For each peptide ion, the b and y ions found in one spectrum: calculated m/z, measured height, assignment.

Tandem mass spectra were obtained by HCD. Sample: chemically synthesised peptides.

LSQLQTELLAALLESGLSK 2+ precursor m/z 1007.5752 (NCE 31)
147.113:11 = y1
201.123:14 = b2
234.145:36 = y2
329.182:100 = b3
347.229:12 = y3
404.250:36 = y4
442.266:36 = b4
491.282:81 = y5
570.325:13 = b5
620.325:60 = y6
671.372:5 = b6
733.409:53 = y7
800.415:10 = b7
846.493:47 = y8
913.499:9 = b8
917.530:62 = y9
988.567:91 = y10
1026.583:2 = b9
1097.620:3 = b10
1101.651:53 = y11
1168.657:4 = b11
1214.735:38 = y12
1343.778:27 = y13
1444.826:48 = y14
1572.884:21 = y15
1685.968:12 = y16

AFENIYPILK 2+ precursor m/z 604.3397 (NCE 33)
147.113:30 = y1
219.113:32 = b2
260.197:32 = y2
348.155:7 = b3
462.198:5 = b4
470.334:100 = y4
633.397:50 = y5
746.481:14 = y6
860.524:30 = y7
989.567:33 = y8

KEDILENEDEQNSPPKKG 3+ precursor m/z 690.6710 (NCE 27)
204.134:33 = y2
258.145:9 = b2
263.671:17 = y5^2
307.187:9 = y6^2
332.229:6 = y3
364.208:9 = y7^2
373.172:12 = b3
421.716:3 = b7^2
428.238:14 = y8^2
429.282:21 = y4
486.256:33 = b4
492.759:26 = y9^2
526.335:100 = y5
543.751:6 = b9^2
550.273:15 = y10^2
599.340:36 = b5
608.272:12 = b10^2
613.367:38 = y6
614.794:5 = y11^2
671.815:20 = y12^2
672.302:15 = b11^2
727.410:38 = y7
728.383:41 = b6
729.323:12 = b12^2
736.337:21 = y13^2
772.839:26 = b13^2
792.879:29 = y14^2
842.425:17 = b7
849.421:18 = y15^2
855.468:17 = y8
906.934:41 = y16^2
933.939:3 = b16^2
971.468:70 = b8
984.511:11 = y9
1086.495:26 = b9
1099.538:12 = y10
1215.538:15 = b10
1228.580:3 = y11
1343.596:5 = b11

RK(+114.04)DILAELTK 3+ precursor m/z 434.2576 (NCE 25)
147.113:4 = y1
248.160:10 = y2
257.640:4 = b3^2
281.166:4 = y5^2
314.182:10 = b4^2
337.708:9 = y6^2
361.245:13 = y3
370.724:10 = b5^2
399.246:1 = b2
406.243:2 = b6^2
470.764:1 = b7^2
490.287:22 = y4
514.273:17 = b3
561.324:100 = y5
627.357:41 = b4
674.408:33 = y6
740.441:7 = b5
787.492:2 = y7
811.478:2 = b6
940.521:2 = b7

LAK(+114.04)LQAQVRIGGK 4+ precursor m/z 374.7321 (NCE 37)
147.113:32 = y1
185.128:26 = b2
204.134:25 = y2
261.156:48 = y3
374.240:22 = y4
414.756:29 = y8^2
427.266:57 = b3
530.341:37 = y5
629.409:83 = y6
739.446:12 = b6
757.468:40 = y7
828.505:100 = y8
956.564:22 = y9
1069.648:11 = y10

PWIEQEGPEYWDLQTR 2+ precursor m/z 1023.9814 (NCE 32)
175.119:7 = y1
276.167:6 = y2
284.139:100 = b2
397.223:24 = b3
404.225:6 = y3
517.309:26 = y4
526.266:17 = b4
632.336:12 = y5
654.325:9 = b5
783.367:8 = b6
818.416:11 = y6
840.389:2 = b7
981.479:11 = y7
1066.484:2 = b9
1110.521:2 = y8
1207.574:21 = y9
1264.596:42 = y10
1393.638:17 = y11
1521.697:9 = y12
1650.740:11 = y13
1763.823:5 = y14

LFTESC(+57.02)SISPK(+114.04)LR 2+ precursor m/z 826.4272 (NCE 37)
175.119:37 = y1
261.160:29 = b2
288.203:7 = y2
362.207:13 = b3
627.394:62 = y4
714.426:100 = y5
827.510:36 = y6
914.542:55 = y7
1074.572:59 = y8
1161.604:83 = y9
1290.647:38 = y10
1391.695:41 = y11

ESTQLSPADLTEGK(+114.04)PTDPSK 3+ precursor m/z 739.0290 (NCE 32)
147.113:12 = y1
217.082:9 = b2
234.145:9 = y2
331.198:70 = y3
446.225:6 = y4
559.272:7 = b5
587.291:4 = y10^2
644.325:100 = y6
646.304:4 = b6
701.346:10 = y12^2
785.391:51 = y14^2
786.381:7 = b14^2
828.907:33 = y15^2
885.431:7 = b16^2
886.463:5 = y7
929.421:4 = b9
943.484:34 = y8
1072.527:22 = y9
1173.575:35 = y10
1286.659:9 = y11
1569.776:6 = y14

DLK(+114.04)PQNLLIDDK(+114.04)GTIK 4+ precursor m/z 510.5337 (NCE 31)
147.113:30 = y1
229.118:36 = b2
236.132:6 = b3^2
260.197:12 = y2
330.706:4 = y5^2
348.687:4 = b5^2
361.245:4 = y3
388.219:5 = y6^2
405.709:7 = b6^2
418.266:28 = y4
445.733:14 = y7^2
462.251:8 = b7^2
471.256:82 = b3
491.275:3 = y12^3
502.275:43 = y8^2
523.626:13 = y13^3
558.817:30 = y9^2
568.309:5 = b4
604.339:3 = y14^3
615.359:8 = y10^2
660.404:20 = y5
672.380:5 = y11^2
696.367:14 = b5
775.431:28 = y6
784.936:8 = y13^2
810.410:19 = b6
890.458:100 = y7
923.495:6 = b7
1003.542:44 = y8
1116.626:9 = y9

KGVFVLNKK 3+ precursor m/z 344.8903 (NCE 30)
147.113:17 = y1
186.124:17 = b2
251.671:7 = y4^2
275.208:33 = y2
285.192:33 = b3
389.251:61 = y3
432.261:100 = b4
502.335:85 = y4
531.329:30 = b5
601.403:20 = y5
748.472:15 = y6

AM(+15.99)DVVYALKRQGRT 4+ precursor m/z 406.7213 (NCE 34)
219.080:10 = b2
286.847:2 = y7^3
309.178:2 = y5^2
310.526:2 = y8^3
333.188:2 = y3
334.107:25 = b3
364.881:5 = y9^3
373.225:16 = y6^2
397.903:2 = y10^3
429.767:32 = y7^2
433.175:15 = b4
461.247:6 = y4
465.286:78 = y8^2
532.244:3 = b5
546.817:100 = y9^2
596.352:59 = y10^2
645.886:7 = y11^2
703.399:5 = y12^2

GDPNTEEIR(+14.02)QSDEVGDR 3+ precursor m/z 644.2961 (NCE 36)
173.056:6 = b2
175.119:23 = y1
347.167:7 = y3
446.236:12 = y4
485.199:2 = b5
538.260:12 = y9^2
575.278:30 = y5
594.802:33 = y10^2
659.323:37 = y11^2
690.305:4 = y6
723.845:38 = y12^2
774.368:84 = y13^2
777.337:6 = y7
831.390:100 = y14^2
879.916:35 = y15^2
905.396:8 = y8

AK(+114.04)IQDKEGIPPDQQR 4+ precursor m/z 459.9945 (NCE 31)
175.119:17 = y1
303.178:9 = y2
314.182:13 = b2
322.162:13 = y5^2
370.688:68 = y6^2
427.266:7 = b3
431.236:37 = y3
464.248:5 = b7^2
492.759:21 = b8^2
520.262:4 = y9^2
546.263:38 = y4
549.301:18 = b9^2
555.325:4 = b4
643.316:100 = y5
670.352:5 = b5
740.369:11 = y6
798.447:3 = b6
927.489:3 = b7
984.511:20 = b8
1097.595:2 = b9